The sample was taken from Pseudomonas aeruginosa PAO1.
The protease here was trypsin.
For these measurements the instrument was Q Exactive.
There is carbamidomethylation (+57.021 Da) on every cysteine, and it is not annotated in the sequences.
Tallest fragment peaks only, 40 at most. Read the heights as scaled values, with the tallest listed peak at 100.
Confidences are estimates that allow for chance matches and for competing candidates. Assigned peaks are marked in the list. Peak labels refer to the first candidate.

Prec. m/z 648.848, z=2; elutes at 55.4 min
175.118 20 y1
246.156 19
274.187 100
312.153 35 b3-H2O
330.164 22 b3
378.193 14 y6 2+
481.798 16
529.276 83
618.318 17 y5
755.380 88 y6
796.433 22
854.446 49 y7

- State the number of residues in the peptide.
  11 residues long.

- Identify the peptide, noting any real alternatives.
  ISELVHEQVSR (confident)

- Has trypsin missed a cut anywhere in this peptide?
  It has none.